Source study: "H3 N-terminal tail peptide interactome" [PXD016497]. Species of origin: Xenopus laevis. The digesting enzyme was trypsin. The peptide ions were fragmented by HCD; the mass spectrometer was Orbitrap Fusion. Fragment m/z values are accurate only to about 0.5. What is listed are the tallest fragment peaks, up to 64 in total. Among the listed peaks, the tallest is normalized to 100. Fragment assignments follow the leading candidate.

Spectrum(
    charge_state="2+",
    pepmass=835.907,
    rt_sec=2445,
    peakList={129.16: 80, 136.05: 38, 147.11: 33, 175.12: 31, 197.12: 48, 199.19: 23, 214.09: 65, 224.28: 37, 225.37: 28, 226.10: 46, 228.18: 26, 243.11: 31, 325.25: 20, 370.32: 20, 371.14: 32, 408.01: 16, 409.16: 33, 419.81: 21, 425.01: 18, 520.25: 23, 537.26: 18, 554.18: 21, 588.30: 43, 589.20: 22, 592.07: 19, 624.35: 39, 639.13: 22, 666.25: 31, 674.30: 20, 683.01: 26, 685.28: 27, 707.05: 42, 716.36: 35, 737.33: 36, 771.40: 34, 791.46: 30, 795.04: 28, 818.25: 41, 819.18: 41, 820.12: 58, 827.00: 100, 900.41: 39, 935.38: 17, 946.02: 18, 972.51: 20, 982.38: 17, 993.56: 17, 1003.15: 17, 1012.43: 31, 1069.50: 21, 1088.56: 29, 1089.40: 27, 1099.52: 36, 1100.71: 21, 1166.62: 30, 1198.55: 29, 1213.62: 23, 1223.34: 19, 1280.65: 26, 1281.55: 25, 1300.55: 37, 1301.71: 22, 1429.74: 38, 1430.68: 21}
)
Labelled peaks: 147.11: y1 +K; 409.16: y3 +YV; 537.26: y4 +Q; 666.25: y5 +E; 737.33: y6 +A; 1012.43: y8 +FQ; 1099.52: y9 +S; 1213.62: y10 +N; 1300.55: y11 +S; 1429.74: y12 +E; 371.14: b3 +QLE; 228.18: y2-18; 520.25: y4-17; 554.18: b5-18; 214.09: a2; 827.00: precursor-18^2+; 136.05: imm(Y); 1100.71: y9 iso1; 1301.71: y11 iso1; 1430.68: y12 iso1
Rank 1: QLESNSFQAEQYVK 99%
Modifications: none
Chemical formula: C73H111N19O26
Bond coverage: 10 of 13
Protein match: Exocyst complex component 8 (exoc8, Q5U247)